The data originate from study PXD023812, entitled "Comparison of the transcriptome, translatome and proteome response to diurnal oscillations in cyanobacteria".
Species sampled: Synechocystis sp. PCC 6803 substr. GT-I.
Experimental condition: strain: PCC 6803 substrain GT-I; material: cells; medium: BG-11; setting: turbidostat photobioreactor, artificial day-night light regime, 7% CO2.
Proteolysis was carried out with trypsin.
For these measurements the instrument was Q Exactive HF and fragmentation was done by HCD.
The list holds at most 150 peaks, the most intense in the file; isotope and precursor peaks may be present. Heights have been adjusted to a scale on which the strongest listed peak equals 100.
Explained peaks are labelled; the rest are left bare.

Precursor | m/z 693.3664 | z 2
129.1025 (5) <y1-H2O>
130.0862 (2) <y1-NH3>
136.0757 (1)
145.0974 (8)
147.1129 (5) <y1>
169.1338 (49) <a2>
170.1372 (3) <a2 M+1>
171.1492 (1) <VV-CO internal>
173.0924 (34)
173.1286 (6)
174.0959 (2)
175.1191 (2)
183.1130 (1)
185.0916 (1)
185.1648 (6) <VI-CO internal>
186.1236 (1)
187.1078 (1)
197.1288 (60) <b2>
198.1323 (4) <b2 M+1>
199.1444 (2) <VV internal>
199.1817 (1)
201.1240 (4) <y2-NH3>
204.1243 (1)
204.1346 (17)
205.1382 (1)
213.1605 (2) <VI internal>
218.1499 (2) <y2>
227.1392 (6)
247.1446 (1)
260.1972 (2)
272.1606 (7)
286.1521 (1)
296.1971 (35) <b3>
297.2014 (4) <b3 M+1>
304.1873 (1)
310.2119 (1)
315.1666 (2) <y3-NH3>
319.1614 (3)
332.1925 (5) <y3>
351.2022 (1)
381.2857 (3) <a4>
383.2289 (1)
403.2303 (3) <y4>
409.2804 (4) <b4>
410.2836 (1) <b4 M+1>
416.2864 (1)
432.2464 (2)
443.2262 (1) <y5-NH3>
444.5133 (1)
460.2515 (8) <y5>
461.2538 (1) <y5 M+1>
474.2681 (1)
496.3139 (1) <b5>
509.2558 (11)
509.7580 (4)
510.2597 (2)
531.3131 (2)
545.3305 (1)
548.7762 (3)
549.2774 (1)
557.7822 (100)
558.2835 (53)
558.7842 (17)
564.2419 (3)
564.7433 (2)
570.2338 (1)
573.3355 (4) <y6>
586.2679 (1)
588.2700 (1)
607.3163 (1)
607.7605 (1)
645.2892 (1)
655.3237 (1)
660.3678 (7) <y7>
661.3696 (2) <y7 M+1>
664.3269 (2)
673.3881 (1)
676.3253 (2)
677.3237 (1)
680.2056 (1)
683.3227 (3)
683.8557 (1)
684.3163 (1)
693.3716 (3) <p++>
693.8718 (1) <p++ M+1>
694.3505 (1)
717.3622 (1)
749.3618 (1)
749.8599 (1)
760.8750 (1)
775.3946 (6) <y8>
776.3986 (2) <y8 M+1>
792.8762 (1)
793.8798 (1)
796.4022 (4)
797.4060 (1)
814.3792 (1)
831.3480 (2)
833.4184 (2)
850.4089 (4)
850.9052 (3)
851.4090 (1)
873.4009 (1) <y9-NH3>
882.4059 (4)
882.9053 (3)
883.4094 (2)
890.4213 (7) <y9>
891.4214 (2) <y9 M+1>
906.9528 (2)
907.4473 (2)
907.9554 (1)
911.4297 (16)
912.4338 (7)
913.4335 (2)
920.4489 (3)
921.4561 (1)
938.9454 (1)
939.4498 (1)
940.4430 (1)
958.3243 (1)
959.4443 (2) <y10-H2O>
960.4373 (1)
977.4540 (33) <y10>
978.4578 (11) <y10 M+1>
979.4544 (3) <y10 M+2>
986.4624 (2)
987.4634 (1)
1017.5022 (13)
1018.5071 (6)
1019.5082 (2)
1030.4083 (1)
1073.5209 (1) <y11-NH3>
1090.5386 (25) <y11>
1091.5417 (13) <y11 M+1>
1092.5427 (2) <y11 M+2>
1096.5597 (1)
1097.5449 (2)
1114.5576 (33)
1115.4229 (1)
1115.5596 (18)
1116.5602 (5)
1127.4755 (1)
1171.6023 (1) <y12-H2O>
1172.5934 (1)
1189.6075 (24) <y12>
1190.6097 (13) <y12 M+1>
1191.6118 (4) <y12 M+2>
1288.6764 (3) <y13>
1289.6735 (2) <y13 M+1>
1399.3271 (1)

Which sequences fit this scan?
PVVISDDSLGANAK
Probability: 99%

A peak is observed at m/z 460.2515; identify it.
The peak at m/z 460.2515 is the ion y5, which here means the last 5 residues (GANAK), charge 1+.

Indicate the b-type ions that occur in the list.
b2, b3, b4 and b5.

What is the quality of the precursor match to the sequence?
Theory gives m/z 693.3672; the error is then -1.1 ppm.

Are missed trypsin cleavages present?
No.